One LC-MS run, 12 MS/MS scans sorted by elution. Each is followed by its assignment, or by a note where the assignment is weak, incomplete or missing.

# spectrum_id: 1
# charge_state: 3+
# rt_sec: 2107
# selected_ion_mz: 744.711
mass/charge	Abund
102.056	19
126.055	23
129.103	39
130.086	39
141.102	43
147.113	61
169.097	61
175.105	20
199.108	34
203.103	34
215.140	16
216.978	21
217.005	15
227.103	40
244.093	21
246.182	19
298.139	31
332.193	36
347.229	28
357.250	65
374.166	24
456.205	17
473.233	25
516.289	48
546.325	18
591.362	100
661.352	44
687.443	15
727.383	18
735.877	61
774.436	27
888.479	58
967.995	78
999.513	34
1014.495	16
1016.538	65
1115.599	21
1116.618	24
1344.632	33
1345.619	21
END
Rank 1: APEPVEIREN[HexNAc]STDPHPIK (outside chance, 25%) or APEPVEIRENS[HexNAc]TDPHPIK (outside chance, 5%) or another sequence or form (favoured, 70%)
The site of the modification is ambiguous.
What each peak is, taking the likeliest candidate:
591.362 y5+
967.995 y15++
357.250 y3+
147.113 y1+
169.097 b2+
141.102 a2+
129.103 y1-H2O+
130.086 y1-NH3+
298.139 b3+
102.056 imm E

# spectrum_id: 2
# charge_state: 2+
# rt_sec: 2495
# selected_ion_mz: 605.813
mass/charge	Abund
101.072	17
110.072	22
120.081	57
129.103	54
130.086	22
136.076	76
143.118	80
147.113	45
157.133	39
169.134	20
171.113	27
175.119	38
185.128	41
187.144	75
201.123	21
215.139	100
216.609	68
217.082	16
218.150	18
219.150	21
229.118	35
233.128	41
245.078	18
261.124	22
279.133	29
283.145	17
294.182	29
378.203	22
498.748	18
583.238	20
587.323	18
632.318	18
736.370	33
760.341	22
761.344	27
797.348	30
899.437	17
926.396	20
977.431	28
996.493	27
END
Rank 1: TIPYTGC[Carbamidomethyl]GTIK (probable, 85%) or another sequence or form (outside chance, 15%)
What each peak is:
215.139 b2+
136.076 imm Y
187.144 a2+
129.103 y1-H2O+
147.113 y1+
736.370 y7+
294.182 b3-H2O+
996.493 y9+
130.086 y1-NH3+
498.748 y9++
899.437 y8+

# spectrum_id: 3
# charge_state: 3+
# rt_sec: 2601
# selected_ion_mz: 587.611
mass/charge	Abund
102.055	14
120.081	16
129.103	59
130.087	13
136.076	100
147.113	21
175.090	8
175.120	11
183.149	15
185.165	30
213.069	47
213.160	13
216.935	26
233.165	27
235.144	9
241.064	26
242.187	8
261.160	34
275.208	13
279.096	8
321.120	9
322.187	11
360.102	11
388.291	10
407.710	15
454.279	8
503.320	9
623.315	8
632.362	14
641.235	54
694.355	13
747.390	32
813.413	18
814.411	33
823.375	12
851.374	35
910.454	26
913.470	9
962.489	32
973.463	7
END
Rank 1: C[Pyro-carbamidomethyl]PEDRPIYDEDLKK (favoured, 75%) or another sequence or form (outside chance, 25%)
What each peak is:
136.076 imm Y
129.103 y1-H2O+
641.235 b5+
213.069 a2+
851.374 b7+
747.390 y6+
241.064 b2+
910.454 y7+
147.113 y1+
102.055 imm E
632.362 y5+
275.208 y2+
130.087 y1-NH3+
823.375 a7+
360.102 int. DED
388.291 y3+
503.320 y4+
321.120 b5++
242.187 int. LK
279.096 int. YD

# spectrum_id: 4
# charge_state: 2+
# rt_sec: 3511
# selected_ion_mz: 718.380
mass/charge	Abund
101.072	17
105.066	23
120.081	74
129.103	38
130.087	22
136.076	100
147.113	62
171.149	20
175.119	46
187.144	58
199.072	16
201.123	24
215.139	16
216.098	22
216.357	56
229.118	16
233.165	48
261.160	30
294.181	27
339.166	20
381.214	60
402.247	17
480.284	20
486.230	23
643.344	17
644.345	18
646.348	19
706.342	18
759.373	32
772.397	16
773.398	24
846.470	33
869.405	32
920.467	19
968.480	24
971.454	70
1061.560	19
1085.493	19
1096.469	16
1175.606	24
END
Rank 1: LFNSQSLQLTER (favoured, 75%) or another sequence or form (outside chance, 25%)
What each peak is:
120.081 imm F
233.165 a2+
175.119 y1+
846.470 y7+
261.160 b2+
1175.606 y10+
646.348 y5+
1061.560 y9+
101.072 imm Q
772.397 b7-H2O+

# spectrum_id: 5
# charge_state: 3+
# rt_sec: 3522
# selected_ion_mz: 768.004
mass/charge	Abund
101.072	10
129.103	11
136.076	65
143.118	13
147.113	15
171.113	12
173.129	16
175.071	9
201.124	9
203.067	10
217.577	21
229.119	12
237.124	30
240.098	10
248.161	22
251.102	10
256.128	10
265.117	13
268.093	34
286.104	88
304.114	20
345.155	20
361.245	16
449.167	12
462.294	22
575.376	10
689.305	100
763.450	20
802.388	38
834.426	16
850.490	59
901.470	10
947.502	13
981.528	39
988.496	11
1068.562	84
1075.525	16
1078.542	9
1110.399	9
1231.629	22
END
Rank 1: AVQN[Deamidated]SC[Carbamidomethyl]GC[Carbamidomethyl]YSVSSVLPGC[Carbamidomethyl]AER (favoured, 70%) or AVQ[Deamidated]NSC[Carbamidomethyl]GC[Carbamidomethyl]YSVSSVLPGC[Carbamidomethyl]AER (outside chance, 15%) or another sequence or form (outside chance, 15%)
The site of the modification is ambiguous.
What each peak is, taking the likeliest candidate:
689.305 y6+
136.076 imm Y
802.388 y7+
345.155 y6++
1075.525 y10+
143.118 a2+
171.113 b2+
988.496 y9+
101.072 imm Q
901.470 y8+
1110.399 b10-H2O+

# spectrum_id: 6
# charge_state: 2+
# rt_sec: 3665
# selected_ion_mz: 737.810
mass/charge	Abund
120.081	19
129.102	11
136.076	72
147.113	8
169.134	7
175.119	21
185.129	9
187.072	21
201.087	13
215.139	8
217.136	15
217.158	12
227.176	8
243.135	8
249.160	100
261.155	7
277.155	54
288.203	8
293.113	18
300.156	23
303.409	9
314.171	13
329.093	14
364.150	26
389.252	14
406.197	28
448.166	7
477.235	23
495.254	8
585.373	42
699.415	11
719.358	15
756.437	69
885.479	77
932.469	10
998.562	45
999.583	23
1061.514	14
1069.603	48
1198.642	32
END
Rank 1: C[Carbamidomethyl]Q[Ammonia-loss]GFC[Carbamidomethyl]ASSVSFNK (outside chance, 35%) or another sequence or form (favoured, 65%)
What each peak is:
120.081 imm F
329.093 b3+
129.102 y1-H2O+
147.113 y1+
495.254 y4+
261.155 y2+

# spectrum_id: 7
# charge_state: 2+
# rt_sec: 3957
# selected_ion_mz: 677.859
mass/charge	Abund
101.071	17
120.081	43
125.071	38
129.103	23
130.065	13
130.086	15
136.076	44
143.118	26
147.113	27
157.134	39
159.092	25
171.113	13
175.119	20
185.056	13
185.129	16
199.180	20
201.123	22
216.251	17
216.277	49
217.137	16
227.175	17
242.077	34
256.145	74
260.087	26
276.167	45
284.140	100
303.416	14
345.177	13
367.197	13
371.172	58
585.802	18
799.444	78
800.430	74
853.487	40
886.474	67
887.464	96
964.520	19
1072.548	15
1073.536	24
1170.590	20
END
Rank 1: ALPWSPAQIN[Deamidated]TR (probable, 95%)
What each peak is:
887.464 y8+
800.430 y7+
371.172 int. PWS
276.167 y2+
157.134 a2+
159.092 imm W
1073.536 y9+
175.119 y1+
1170.590 y10+
964.520 b9+
585.802 y10++
101.071 imm Q
185.129 b2+

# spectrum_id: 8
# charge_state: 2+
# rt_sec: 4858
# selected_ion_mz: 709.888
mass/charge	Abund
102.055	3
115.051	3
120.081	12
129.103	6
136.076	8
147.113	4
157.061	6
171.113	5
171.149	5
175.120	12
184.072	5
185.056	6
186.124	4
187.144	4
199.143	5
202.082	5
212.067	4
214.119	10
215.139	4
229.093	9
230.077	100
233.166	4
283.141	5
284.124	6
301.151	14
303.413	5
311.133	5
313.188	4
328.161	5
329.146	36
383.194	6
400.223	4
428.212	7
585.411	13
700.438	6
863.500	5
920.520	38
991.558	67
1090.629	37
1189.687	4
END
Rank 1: NN[Deamidated]VVAGYDIALLR (favoured, 75%) or N[Deamidated]NVVAGYDIALLR (outside chance, 25%)
The site of the modification is ambiguous.
What each peak is, taking the likeliest candidate:
230.077 b2+
991.558 y9+
920.520 y8+
1090.629 y10+
329.146 b3+
301.151 a3+
585.411 y5+
175.120 y1+
136.076 imm Y
428.212 b4+
700.438 y6+
171.113 int. VA
311.133 b3-H2O+
202.082 a2+
863.500 y7+
199.143 int. VV
171.149 int. VV-CO
212.067 b2-H2O+
1189.687 y11+
400.223 a4+

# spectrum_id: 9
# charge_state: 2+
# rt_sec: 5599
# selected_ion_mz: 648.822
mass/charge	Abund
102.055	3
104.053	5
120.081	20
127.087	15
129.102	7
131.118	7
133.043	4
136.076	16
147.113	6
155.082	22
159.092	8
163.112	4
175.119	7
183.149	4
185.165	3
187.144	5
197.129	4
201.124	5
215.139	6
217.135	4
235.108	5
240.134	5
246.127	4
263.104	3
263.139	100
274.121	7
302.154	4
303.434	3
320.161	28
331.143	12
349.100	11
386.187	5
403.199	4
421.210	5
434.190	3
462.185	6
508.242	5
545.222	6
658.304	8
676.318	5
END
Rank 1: LC[Carbamidomethyl]GMLTLSTGPF (secure, 99%)
What each peak is:
263.139 y2+
320.161 y3+
155.082 int. GP
120.081 imm F
127.087 int. GP-CO
331.143 b3+
349.100 int. C[Carbamidomethyl]GM
658.304 b6-H2O+
274.121 b2+
462.185 b4+
215.139 int. LT
187.144 int. LT-CO
104.053 imm M
676.318 b6+
201.124 int. LS
421.210 y4+
508.242 y5+
197.129 int. LT-H2O
403.199 y4-H2O+
133.043 imm C(cam)
302.154 int. GML
246.127 a2+
434.190 a4+

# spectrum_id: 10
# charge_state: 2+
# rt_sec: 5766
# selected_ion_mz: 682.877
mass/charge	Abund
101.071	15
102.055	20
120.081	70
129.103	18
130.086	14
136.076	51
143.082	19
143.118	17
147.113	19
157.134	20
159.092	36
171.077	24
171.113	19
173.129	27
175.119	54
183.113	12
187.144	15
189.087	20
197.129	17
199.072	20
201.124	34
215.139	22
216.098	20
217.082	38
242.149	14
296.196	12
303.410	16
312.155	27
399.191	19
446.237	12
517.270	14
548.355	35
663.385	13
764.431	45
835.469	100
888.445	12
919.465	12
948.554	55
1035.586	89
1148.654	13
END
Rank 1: N[Deamidated]TLSLATDFIIR (probable, 95%)
What each peak is:
835.469 y7+
1035.586 y9+
120.081 imm F
948.554 y8+
175.119 y1+
764.431 y6+
217.082 b2+
548.355 y4+
201.124 int. LS
173.129 int. LS-CO
312.155 b3-H2O+
215.139 int. TL
189.087 a2+
199.072 b2-H2O+
399.191 b4-H2O+
197.129 int. TL-H2O
187.144 int. TL-CO
663.385 y5+
183.113 int. LS-H2O

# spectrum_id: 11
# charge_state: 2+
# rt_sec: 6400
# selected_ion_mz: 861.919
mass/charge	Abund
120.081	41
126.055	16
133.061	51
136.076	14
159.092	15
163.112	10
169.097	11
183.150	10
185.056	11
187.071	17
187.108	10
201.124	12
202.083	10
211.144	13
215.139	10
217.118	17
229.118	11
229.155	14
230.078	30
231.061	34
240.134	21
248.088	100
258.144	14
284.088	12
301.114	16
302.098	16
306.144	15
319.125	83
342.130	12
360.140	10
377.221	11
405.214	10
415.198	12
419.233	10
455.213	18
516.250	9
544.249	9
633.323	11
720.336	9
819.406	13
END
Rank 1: VSAFIDWIEETIAN[Deamidated]N (secure, 98%)
What each peak is:
248.088 y2+
319.125 y3+
133.061 y1+
120.081 imm F
231.061 y2-NH3+
230.078 y2-H2O+
240.134 b3-H2O+
187.071 int. AN[Deamidated]
301.114 y3-H2O+
302.098 y3-NH3+
306.144 int. SAF
159.092 imm W
258.144 b3+
819.406 b7+
342.130 int. EET-H2O
415.198 int. IDW
201.124 int. ID-CO
377.221 a4+
169.097 b2-H2O+
229.118 int. ID
633.323 b6+
215.139 int. TI
405.214 b4+
360.140 int. EET
187.108 b2+

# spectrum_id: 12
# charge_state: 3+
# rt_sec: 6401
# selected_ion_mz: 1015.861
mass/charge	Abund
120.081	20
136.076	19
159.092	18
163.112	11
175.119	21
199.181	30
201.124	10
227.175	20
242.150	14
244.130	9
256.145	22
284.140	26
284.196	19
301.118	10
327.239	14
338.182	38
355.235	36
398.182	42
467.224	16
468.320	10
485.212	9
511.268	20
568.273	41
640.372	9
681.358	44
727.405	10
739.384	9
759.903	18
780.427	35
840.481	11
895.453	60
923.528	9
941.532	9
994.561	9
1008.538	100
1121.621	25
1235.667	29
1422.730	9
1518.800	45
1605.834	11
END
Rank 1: IIGALGDSLTAGN[Deamidated]GAGASPWNILDVLTEYR (favoured, 80%) or IIGALGDSLTAGNGAGASPWNILDVLTEYR with an M+1 precursor (outside chance, 10%)
A deamidated peptide is hard to tell from a heavier isotope of the unmodified one.
What each peak is, taking the likeliest candidate:
1008.538 y8+
895.453 y7+
1518.800 y12+
681.358 y5+
398.182 int. PWN
568.273 y4+
338.182 y2+
355.235 b4+
780.427 y6+
199.181 a2+
1235.667 y10+
284.140 int. PW
1121.621 y9+
256.145 int. PW-CO
175.119 y1+
511.268 int. PWNI
227.175 b2+
284.196 b3+
136.076 imm Y
159.092 imm W
759.903 y12++
467.224 y3+
327.239 a4+
242.150 int. IGA
1605.834 y13+
840.481 b9+
201.124 int. SL
727.405 b8+
468.320 b5+
994.561 b11-H2O+
941.532 b10+
1422.730 b17-H2O+
739.384 int. PWNILD
640.372 b7+
485.212 int. SPWN
923.528 b10-H2O+

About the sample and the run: Organisms in this study: Homo sapiens and Mus musculus. Metagenome-informed metaproteomics of stool and mucosa was used to profile host, dietary and microbial proteins together in mice and humans under colonization, diet changes, antibiotic perturbation and inflammation. These runs are mouse stool samples taken at different days of an antibiotic (ampicillin) perturbation. The proteins were cleaved with trypsin. Peptides were fragmented with HCD.